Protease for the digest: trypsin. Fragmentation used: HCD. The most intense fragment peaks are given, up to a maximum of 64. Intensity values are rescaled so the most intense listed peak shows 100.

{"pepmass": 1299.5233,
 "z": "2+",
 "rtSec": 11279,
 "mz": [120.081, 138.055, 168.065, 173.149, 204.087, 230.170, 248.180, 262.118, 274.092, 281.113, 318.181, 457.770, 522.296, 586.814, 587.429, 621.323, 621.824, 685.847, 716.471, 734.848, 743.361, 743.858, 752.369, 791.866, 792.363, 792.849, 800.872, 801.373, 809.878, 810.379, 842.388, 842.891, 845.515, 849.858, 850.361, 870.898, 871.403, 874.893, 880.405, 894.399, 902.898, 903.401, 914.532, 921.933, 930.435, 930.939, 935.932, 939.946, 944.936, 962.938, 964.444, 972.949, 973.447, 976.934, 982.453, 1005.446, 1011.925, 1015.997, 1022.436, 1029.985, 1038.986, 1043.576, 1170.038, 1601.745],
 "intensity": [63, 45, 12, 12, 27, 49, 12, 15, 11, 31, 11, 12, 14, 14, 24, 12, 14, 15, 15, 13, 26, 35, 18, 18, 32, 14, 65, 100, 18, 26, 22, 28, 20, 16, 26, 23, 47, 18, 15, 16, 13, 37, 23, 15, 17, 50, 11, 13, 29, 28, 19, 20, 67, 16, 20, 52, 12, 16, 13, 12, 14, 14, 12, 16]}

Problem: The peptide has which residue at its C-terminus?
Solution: That is aspartate (D).

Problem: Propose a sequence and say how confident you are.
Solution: [TMT6plex]-K[TMT6plex]EES[Phospho]EES[Phospho]EDDM[Oxidation]GFGLFD
Confidence in the match: very strong, 99%

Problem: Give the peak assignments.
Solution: 120.081 [Imm-F] | 230.170 [whole tag] | 281.113 [y2] | 587.429 [b1] | 716.471 [b2] | 734.848 [b8-H3PO4 2+] | 792.363 [b9-H3PO4 2+] | 845.515 [b3] | 849.858 [b10-H3PO4 2+] | 850.361 [b10-H3PO4 2+ isotope] | 914.532 [b4-H3PO4] | 1043.576 [b5-H3PO4]

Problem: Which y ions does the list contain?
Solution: y2.

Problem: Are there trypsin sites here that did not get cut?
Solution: Number missed: 1, directly after K1.

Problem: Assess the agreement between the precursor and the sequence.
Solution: We calculate m/z 1299.5178, so the error is +4.2 ppm.